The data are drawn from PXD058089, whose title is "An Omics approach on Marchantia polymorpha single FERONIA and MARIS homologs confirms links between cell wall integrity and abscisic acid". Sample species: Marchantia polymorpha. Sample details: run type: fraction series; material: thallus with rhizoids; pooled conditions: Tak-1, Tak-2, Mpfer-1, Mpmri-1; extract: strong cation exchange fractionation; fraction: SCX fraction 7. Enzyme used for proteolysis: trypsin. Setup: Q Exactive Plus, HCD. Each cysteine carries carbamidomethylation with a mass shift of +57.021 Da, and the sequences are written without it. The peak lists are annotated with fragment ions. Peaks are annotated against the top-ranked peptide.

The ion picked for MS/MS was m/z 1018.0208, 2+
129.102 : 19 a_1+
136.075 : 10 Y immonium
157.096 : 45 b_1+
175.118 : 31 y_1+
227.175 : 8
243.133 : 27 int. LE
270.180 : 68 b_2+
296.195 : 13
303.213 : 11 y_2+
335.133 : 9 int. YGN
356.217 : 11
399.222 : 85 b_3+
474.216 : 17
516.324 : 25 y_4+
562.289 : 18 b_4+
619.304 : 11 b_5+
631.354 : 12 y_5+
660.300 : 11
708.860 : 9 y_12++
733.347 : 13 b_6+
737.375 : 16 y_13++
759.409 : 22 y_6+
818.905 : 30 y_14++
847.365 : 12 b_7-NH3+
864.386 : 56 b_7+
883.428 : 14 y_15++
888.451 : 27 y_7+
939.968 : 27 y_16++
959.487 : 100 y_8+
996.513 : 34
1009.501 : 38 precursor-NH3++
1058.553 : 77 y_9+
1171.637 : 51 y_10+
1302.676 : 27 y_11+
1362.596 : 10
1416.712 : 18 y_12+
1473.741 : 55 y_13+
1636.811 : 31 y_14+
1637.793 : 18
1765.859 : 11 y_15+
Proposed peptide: [+43.0058]-LLEYGNMLVAEQDNVKR [90%]
Mods: carbamylation on the N-terminus
Monoisotopic mass: 2034.0204 Da
Explained intensity: 89%
Bond coverage: 15 of 16